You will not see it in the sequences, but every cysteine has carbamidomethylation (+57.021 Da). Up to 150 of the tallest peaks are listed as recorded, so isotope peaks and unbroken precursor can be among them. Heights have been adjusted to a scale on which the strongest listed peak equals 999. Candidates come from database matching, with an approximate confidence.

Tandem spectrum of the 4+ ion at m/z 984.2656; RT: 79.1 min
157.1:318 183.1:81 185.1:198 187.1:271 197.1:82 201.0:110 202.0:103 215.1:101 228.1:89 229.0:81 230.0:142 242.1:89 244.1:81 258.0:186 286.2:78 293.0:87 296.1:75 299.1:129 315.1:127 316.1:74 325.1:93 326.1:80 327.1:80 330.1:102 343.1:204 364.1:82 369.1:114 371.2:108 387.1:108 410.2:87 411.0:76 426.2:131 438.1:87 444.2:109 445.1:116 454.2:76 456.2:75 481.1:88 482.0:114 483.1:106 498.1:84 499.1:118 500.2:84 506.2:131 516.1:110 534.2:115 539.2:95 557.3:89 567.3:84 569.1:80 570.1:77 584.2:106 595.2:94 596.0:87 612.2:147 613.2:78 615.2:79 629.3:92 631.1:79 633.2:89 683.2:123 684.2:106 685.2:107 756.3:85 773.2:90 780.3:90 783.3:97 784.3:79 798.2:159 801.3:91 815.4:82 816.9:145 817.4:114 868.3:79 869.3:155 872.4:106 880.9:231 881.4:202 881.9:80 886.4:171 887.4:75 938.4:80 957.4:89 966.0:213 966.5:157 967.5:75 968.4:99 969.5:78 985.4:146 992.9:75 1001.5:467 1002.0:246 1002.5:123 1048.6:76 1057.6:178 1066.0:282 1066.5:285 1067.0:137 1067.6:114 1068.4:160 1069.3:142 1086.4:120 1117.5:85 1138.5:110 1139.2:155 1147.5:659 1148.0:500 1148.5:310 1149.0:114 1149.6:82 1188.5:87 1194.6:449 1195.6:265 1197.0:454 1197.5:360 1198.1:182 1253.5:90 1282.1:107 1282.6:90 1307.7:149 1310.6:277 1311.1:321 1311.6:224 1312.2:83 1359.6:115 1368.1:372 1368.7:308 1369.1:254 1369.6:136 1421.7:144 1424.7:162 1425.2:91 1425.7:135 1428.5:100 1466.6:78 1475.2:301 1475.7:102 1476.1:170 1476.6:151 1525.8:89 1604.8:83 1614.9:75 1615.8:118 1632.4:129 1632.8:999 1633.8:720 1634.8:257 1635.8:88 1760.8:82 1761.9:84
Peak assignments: y2 +T[Dehydrated]K = 230.0, y5 2+ +FHG = 286.2, y10 = 1066.5, y11 +K = 1194.6, y12 +L = 1307.7, y13 +N = 1421.7, y15 +PN = 1632.8, y16 +K = 1760.8, y19 2+ +AGL = 1001.5, y20 2+ +E = 1066.0, y21 2+ +Y = 1147.5, y22 2+ +V = 1197.0, y24 2+ +GL = 1282.1, y25 2+ +G = 1311.1, y26 2+ +D = 1368.1, y27 2+ +L = 1424.7, y28 2+ +T = 1475.2, b2 +AI = 185.1, b6 = 629.3, b8 +AD = 815.4, b9 +A = 886.4, b11 +VT = 1086.4, b15 = 1428.5, y10-H2O = 1048.6, y15-H2O = 1614.9, y15-NH3 = 1615.8, b6-NH3 = 612.2, b9-NH3 = 869.3, b10-NH3 = 968.4, b11-H2O = 1068.4, a2 = 157.1, a3 = 244.1, b7-NH3 or y6-NH3 = 683.2, b6-NH3 iso1 = 613.2, b9 iso1 = 887.4, y11 iso1 = 1195.6, y15 iso1 = 1633.8, y16 iso1 = 1761.9
What it could be:
1. AISNNEADAVTLDGGLVYEAGLKPNNLKPVVAEFHGT[Dehydrated]K | 0.60
2. AISNNEADAVTLDGGLVYEAGLKPNNLKPVVAE[Dehydrated]FHGTK | 0.25
3. something else | 0.15
Too few site-determining ions to place the modification firmly.

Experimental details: The digestion used trypsin. The spectra were recorded with HCD fragmentation. Low-resolution MS/MS; allow 0.5 m/z on fragment masses.